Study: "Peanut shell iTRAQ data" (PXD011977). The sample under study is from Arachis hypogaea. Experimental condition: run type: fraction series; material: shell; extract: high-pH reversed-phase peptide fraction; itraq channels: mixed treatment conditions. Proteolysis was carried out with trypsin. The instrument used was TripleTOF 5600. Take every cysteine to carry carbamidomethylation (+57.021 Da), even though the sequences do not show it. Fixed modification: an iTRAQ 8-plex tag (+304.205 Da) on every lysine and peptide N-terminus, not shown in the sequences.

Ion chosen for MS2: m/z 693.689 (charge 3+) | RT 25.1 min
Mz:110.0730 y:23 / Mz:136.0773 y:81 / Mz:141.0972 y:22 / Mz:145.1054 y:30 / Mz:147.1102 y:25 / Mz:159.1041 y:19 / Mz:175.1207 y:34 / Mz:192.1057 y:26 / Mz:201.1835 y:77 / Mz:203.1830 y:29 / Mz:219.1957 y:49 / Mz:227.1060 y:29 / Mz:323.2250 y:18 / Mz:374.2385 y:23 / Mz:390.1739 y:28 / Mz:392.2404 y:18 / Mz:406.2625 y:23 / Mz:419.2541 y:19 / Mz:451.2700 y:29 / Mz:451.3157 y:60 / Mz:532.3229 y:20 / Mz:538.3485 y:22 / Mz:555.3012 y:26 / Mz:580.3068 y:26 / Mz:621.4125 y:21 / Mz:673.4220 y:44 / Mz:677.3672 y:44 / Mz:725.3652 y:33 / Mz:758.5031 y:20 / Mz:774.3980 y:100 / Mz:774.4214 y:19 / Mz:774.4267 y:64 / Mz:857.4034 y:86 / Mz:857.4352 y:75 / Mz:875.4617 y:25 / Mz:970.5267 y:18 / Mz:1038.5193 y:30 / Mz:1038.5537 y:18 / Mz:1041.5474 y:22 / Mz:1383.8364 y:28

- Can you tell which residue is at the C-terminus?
  It is arginine (R).

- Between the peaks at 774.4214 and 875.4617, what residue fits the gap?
  The residue matching the gap of 101.0403 is threonine (T), residue mass 101.0477.

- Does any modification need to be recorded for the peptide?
  None.

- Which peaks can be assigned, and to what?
  y1 at 175.1207, y3 at 451.2700, y4 at 580.3068, y5 at 677.3672, y6 at 774.4214, y7 at 875.4617, y8 at 1038.5193, b1 at 392.2404, b2 at 555.3012, b5 at 857.4352, b6 at 970.5267, b7 at 1041.5474, b4-H2O at 725.3652, imm. Y at 136.0773

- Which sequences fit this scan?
  SYSTNLAYTPPEYLR
Assignment confidence: firm
Close rivals: none

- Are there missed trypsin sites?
  No missed sites.

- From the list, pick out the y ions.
  y1, y3, y4, y5, y6, y7 and y8.

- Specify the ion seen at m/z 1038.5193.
  m/z: 1038.5193 | Ion: y8 | Description: the last 8 residues (YTPPEYLR), charge 1+